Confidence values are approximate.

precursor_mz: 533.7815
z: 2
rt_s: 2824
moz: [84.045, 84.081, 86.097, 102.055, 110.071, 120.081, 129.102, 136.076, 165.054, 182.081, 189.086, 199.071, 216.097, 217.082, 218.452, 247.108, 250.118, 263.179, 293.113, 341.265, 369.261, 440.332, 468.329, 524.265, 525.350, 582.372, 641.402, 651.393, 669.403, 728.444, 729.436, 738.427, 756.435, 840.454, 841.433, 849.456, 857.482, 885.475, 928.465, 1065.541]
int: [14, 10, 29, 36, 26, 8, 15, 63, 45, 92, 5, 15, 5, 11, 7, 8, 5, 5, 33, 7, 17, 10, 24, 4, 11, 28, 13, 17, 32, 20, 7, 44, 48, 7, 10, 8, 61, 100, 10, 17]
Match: RVIVGGSSEY, near certain, 99%
Calculated mass: 1065.5455 Da
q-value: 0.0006
Protein: Structural maintenance of chromosomes protein 1A (SMC1A, Q14683)
Location: 96-105
Peaks accounted for:
- imm(E-H2O), 84.045
- imm(L/I), 86.097
- imm(E), 102.055
- imm(Y), 136.076
- y1, 182.081
- SE-CO internal, 189.086
- SE-H2O internal, 199.071
- SE internal, 217.082
- b5++, 263.179
- y2-H2O, 293.113
- a3, 341.265
- b3, 369.261
- a4, 440.332
- b4, 468.329
- b5, 525.350
- b6, 582.372
- b7-H2O, 651.393
- b7, 669.403
- a8, 728.444
- b8-H2O, 738.427
- b8, 756.435
- a9, 857.482
- b9, 885.475

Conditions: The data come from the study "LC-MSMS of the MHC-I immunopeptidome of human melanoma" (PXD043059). Sample origin: Homo sapiens. Sample conditions: extract: MHC class I immunoprecipitated peptides. Peptides analyzed as is, no protease digest. The mass spectrometer used for acquisition was orbitrap.